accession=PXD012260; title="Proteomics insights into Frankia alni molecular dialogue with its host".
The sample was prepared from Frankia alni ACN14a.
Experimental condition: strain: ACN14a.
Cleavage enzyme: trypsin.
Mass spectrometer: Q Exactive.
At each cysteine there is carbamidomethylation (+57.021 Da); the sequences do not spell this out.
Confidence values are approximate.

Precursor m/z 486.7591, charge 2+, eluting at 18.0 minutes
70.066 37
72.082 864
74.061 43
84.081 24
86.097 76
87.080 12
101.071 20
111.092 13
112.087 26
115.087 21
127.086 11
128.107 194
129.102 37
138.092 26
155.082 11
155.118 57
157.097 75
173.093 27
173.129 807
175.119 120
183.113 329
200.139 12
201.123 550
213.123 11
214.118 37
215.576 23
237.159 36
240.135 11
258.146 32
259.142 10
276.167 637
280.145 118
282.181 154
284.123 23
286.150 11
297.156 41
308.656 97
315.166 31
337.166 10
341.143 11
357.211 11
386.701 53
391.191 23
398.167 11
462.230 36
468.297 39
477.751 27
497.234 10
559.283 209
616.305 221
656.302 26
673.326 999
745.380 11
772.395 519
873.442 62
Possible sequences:
  VTVGGPADTR (prob. 99%)
Modified residues: none | Chemical formula: C40H69N13O15 | Monoisotopic mass: 971.5036 Da | Precursor error: +0.0 ppm | Matched intensity: 90% | Bond coverage: 9 of 9 | Observed mass: 971.504 Da
Fragment assignments: 70.066 is Imm-P; 72.082 is Imm-V; 74.061 is Imm-T; 112.087 is Imm-R-NH3; 127.086 is internal GP-CO; 129.102 is internal VG-CO; 155.082 is internal GP; 157.097 is internal VG; 173.129 is a2; 175.119 is y1; 183.113 is b2-H2O; 201.123 is b2; 214.118 is internal VGG; 240.135 is internal TVG-H2O; 258.146 is internal TVG; 259.142 is y2-NH3; 276.167 is y2; 280.145 is y5(2+); 282.181 is b3-H2O; 284.123 is internal PAD; 308.656 is y6(2+); 315.166 is internal TVGG; 337.166 is y7(2+); 341.143 is internal GPAD; 357.211 is b4; 386.701 is y8(2+); 391.191 is y3; 462.230 is y4; 477.751 is parent-H2O(2+); 559.283 is y5; 616.305 is y6; 656.302 is y7-NH3; 673.326 is y7; 772.395 is y8; 873.442 is y9